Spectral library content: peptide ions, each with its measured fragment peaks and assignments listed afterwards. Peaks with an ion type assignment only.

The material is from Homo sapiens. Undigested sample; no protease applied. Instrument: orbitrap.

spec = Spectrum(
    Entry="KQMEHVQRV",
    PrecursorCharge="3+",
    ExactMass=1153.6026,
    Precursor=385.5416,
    m_z=np.array([84.081, 505.251, 402.246, 110.072, 638.372, 501.315, 504.754, 898.455, 84.045, 368.187, 102.055, 101.071, 654.302]),
    intensity=np.array([100, 40, 36, 33, 32, 31, 31, 12, 11, 8, 6, 6, 5]),
    label=["Imm-K-NH3", "y8-NH3^2+", "y3", "Imm-H", "y5", "y4", "y8-H2O^2+", "y7", "Imm-E-H2O", "b6-H2O^2+", "Imm-E", "Imm-Q", "b5"]
)
Estimated confidence: high, 99%

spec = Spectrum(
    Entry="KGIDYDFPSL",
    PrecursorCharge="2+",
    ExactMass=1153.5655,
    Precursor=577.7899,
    m_z=np.array([839.393, 86.097, 136.076, 84.081, 120.081, 316.186, 692.323, 132.102, 219.134, 185.092, 811.397, 201.123, 1005.467, 298.176, 821.384, 1023.478, 414.235, 157.097, 229.118, 674.316]),
    intensity=np.array([100, 89, 49, 49, 36, 33, 32, 29, 15, 15, 12, 10, 8, 8, 7, 6, 6, 6, 5, 4]),
    label=["b7", "Imm-L/I", "Imm-Y", "Imm-K-NH3", "Imm-F", "y3", "b6", "y1", "y2", "PS internal", "a7", "y2-H2O", "b9-H2O", "y3-H2O", "b7-H2O", "b9", "b4", "PS-CO internal", "ID internal", "b6-H2O"]
)
Estimated confidence: high, 99%

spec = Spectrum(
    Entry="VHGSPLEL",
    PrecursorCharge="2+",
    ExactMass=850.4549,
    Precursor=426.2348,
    m_z=np.array([86.097, 132.102, 72.081, 243.134, 591.325, 381.188, 478.242, 237.135, 239.624, 720.370]),
    intensity=np.array([100, 57, 26, 24, 16, 16, 13, 10, 8, 5]),
    label=["Imm-L/I", "y1", "Imm-V", "y2-H2O", "b6", "b4", "b5", "b2", "b5^2+", "b7"]
)
Estimated confidence: fairly high, 95%

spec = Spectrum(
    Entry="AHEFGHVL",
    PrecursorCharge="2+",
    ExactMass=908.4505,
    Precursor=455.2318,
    m_z=np.array([679.293, 651.300, 72.081, 209.103, 110.072, 838.419, 471.199, 181.109, 778.364, 750.369, 542.235, 231.171, 86.097, 338.146, 701.362, 342.155, 267.109, 195.088, 237.135, 205.098, 132.102]),
    intensity=np.array([100, 68, 53, 45, 33, 25, 12, 12, 11, 10, 10, 9, 7, 7, 7, 5, 3, 3, 2, 2, 1]),
    label=["b6", "a6", "Imm-V", "b2", "Imm-H", "y7", "HEFG internal", "a2", "b7", "a7", "b5", "y2", "Imm-L/I", "b3", "y6", "FGH internal", "HE internal", "GH internal", "HV internal", "FG internal", "y1"]
)
Estimated confidence: high, 99%

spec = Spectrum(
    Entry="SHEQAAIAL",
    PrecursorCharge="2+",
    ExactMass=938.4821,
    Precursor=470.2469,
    m_z=np.array([86.097, 132.102, 624.274, 203.139, 110.072, 737.360, 84.045, 102.055, 553.235, 185.129, 354.140, 225.099]),
    intensity=np.array([100, 59, 20, 18, 9, 8, 7, 6, 6, 3, 3, 3]),
    label=["Imm-L/I", "y1", "b6", "y2", "Imm-H", "b7", "Imm-E-H2O", "Imm-E", "b5", "y2-H2O", "b3", "b2"]
)
Estimated confidence: high, 99%

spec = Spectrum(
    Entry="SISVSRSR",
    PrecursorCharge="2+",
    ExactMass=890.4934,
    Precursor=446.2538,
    m_z=np.array([891.502, 173.129, 674.359, 691.386, 488.254, 201.124, 175.119, 587.326, 804.469, 604.354, 673.376, 505.284, 288.156, 270.145, 262.152, 418.255]),
    intensity=np.array([100, 51, 44, 25, 13, 8, 7, 7, 6, 4, 4, 3, 3, 3, 2, 1]),
    label=["precursor", "a2", "y6-NH3", "y6", "y4-NH3", "b2", "y1", "y5-NH3", "y7", "y5", "y6-H2O", "y4", "b3", "b3-H2O", "y2", "y3"]
)
Estimated confidence: high, 99%